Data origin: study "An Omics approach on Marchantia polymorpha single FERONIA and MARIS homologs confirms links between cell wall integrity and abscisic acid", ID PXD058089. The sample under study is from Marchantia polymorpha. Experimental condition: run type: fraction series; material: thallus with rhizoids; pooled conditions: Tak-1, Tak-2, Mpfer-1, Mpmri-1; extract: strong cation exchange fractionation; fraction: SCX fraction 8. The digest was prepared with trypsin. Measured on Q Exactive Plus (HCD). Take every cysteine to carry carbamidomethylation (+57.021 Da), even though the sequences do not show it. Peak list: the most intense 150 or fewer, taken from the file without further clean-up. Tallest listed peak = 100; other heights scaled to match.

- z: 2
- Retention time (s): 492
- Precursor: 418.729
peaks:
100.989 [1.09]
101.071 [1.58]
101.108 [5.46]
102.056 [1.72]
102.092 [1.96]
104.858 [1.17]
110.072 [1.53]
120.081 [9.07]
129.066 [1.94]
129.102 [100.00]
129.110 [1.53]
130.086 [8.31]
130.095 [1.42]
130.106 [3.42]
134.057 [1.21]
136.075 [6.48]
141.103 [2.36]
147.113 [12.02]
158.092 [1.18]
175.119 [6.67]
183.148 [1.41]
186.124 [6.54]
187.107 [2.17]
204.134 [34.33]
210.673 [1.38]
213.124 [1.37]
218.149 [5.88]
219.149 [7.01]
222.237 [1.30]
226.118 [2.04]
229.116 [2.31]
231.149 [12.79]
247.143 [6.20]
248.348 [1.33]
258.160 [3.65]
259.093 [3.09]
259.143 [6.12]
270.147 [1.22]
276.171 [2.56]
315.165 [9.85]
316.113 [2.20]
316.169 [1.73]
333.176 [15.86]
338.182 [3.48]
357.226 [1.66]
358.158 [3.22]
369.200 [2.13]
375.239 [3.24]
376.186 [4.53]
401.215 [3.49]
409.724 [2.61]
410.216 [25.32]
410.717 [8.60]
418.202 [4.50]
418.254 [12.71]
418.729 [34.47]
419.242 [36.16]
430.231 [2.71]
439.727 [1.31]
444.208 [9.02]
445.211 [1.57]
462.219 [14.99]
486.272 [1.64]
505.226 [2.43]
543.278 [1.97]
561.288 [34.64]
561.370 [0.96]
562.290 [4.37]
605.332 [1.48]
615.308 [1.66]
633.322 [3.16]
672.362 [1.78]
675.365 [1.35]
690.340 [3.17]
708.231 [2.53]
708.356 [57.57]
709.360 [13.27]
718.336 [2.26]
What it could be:
1. KFVEEGK (0.99)
Modifications: none
Formula: C38H61N9O12
Calculated monoisotopic mass: 835.4440 Da
Explained intensity: 78%
Backbone bonds with an ion: 6 of 6
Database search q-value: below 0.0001
Protein match: NADP-dependent oxidoreductase domain-containing protein (AXG93_4905s1160, A0A176VKX2)
Position in protein: 149-155
Organism: Marchantia polymorpha
Fragment assignments: 129.102 -> y1-H2O | 708.356 -> y6 | 561.288 -> y5 | 418.729 -> prec++ | 204.134 -> y2 | 410.216 -> prec-NH3++ | 333.176 -> y3 | 462.219 -> y4 | 709.360 -> y6 isotope | 147.113 -> y1 | 315.165 -> y3-H2O | 120.081 -> imm(F) | 444.208 -> y4-H2O | 410.717 -> prec-NH3++ isotope | 130.086 -> y1-NH3 | 219.149 -> FV-CO internal | 186.124 -> y2-H2O | 247.143 -> FV internal | 259.143 -> b2-NH3 | 101.108 -> a1 | 376.186 -> FVE internal | 562.290 -> y5 isotope | 258.160 -> b2-H2O | 375.239 -> b3 | 358.158 -> VEE internal | 690.340 -> b6 | 633.322 -> b5 | 259.093 -> EE internal | 409.724 -> prec-H2O++ | 276.171 -> b2 | 505.226 -> FVEE internal | 229.116 -> VE internal | 316.113 -> EEG internal | 187.107 -> y2-NH3 | 543.278 -> y5-H2O | 316.169 -> y3-H2O isotope | 102.056 -> imm(E) | 357.226 -> b3-H2O | 615.308 -> b5-H2O | 486.272 -> b4-H2O | 445.211 -> y4-H2O isotope | 605.332 -> a5